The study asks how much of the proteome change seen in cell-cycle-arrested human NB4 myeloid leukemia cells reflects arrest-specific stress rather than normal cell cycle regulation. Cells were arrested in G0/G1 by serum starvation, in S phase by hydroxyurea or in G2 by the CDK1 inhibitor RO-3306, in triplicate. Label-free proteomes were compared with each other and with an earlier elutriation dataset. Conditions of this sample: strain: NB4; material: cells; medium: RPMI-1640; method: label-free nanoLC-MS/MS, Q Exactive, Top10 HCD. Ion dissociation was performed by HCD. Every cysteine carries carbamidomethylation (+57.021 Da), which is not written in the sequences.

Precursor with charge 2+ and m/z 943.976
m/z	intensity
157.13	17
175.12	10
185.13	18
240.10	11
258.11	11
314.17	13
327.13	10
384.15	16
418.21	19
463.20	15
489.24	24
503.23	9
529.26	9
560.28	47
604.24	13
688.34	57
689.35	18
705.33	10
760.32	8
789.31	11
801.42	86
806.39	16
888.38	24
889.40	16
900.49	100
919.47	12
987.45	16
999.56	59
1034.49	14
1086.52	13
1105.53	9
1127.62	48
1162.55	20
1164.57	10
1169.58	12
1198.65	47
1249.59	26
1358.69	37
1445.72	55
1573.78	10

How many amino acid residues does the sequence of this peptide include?
The peptide has 17 residues.

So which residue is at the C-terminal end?
Arginine, written R.

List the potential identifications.
ALEQSCAQVVLQAANER - 99%

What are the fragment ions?
* 157.13 = a2
* 175.12 = y1
* 185.13 = b2
* 240.10 = EQ-H2O internal
* 258.11 = EQ internal
* 314.17 = b3
* 418.21 = y3
* 489.24 = y4
* 529.26 = b5
* 560.28 = y5
* 688.34 = y6
* 760.32 = b7
* 801.42 = y7
* 888.38 = b8
* 900.49 = y8
* 987.45 = b9
* 999.56 = y9
* 1086.52 = b10
* 1127.62 = y10
* 1198.65 = y11
* 1358.69 = y12
* 1445.72 = y13
* 1573.78 = y14

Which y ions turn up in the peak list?
y1, y3, y4, y5, y6, y7, y8, y9, y10, y11, y12, y13 and y14.

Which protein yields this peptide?
Fascin (FSCN1, Q16658), residues 255 to 271.